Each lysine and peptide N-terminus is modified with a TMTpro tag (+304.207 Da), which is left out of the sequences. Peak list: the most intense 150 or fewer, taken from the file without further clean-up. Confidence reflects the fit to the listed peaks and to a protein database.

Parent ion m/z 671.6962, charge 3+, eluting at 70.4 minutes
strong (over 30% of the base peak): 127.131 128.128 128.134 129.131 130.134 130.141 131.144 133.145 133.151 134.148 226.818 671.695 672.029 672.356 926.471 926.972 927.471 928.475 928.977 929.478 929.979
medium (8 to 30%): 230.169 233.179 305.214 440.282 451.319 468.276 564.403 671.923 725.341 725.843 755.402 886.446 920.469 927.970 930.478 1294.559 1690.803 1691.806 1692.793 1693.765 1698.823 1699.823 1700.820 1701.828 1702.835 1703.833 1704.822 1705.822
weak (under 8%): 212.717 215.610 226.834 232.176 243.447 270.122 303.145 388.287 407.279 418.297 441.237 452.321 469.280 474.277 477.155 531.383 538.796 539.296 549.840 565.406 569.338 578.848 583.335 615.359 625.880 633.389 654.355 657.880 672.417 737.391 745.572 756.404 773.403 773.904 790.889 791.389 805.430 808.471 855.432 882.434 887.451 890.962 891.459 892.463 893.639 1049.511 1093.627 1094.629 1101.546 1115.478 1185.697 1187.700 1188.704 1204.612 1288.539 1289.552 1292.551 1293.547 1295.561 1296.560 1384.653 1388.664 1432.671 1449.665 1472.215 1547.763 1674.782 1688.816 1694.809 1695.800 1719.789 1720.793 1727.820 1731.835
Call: YWTMYREDLK
Reliability: 99%
Alternatives: none in contention
Monoisotopic mass: 2012.0687 Da
Explained intensity: 51%
Bonds covered: 8 of 9
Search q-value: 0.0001
Taxon: Bdellovibrio bacteriovorus
Precursor neutral mass: 2012.067 Da
Residues the ladder does not order: E7-D8
Fragment ions: y1 +K (451.319), y2 +L (564.403), y4 +ED (808.471), y9++ (773.403), b1 +Y (468.276), b2 +W (654.355), b3 +T (755.402), b4 +M (886.446), b5 +Y (1049.511), b8 +RED (1449.665), b8++ (725.341), y5-NH3++ (474.277), b3-H2O (737.391), a1 (440.282), parent+++ (671.695), whole tag (305.214), reporter (127.131), reporter (128.128), reporter (128.134), reporter (129.131), reporter (130.134), reporter (130.141), reporter (131.144), reporter (133.145), reporter (133.151), reporter (134.148), y1 iso1 (452.321), b1 iso1 (469.280), y2 iso1 (565.406), parent+++ iso1 (672.029), b8++ iso1 (725.843), b3 iso1 (756.404), y9++ iso1 (773.904), b4 iso1 (887.451)

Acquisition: Sample organism: Bdellovibrio bacteriovorus HD100. Experimental condition: strain: HD100 and K-12 MG1655; material: cell pellet; genotype: wild type; medium: Ca/HEPES buffer. The peptides result from digestion with trypsin. Spectra from Orbitrap Fusion Lumos.